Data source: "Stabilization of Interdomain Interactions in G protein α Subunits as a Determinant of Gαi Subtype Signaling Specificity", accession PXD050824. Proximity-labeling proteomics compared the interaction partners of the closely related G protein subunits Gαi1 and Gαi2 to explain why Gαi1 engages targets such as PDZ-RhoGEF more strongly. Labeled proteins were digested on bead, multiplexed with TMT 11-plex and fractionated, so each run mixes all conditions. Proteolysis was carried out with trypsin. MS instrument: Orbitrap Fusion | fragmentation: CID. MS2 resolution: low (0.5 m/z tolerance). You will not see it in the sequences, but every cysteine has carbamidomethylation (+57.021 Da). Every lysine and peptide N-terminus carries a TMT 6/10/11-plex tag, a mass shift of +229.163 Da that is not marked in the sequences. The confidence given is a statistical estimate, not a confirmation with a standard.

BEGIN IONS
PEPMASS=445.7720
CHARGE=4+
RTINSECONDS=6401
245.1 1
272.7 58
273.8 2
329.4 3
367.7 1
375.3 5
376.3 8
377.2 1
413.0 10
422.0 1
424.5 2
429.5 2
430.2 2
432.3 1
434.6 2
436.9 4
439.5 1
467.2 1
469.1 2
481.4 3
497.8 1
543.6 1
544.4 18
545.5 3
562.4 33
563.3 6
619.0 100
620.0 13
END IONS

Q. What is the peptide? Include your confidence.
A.
#1 FKEMELPAK (0.99)

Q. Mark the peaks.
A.
y(3)^2+: 272.7
y(4)^2+: 329.4
y(1): 376.3
y(2)-NH3: 430.2
y(3): 544.4
y(3) isotope: 545.5
b(5)^2+: 562.4
b(6)^2+: 619.0

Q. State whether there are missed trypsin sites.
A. Missed cleavage count: 1; located after K2.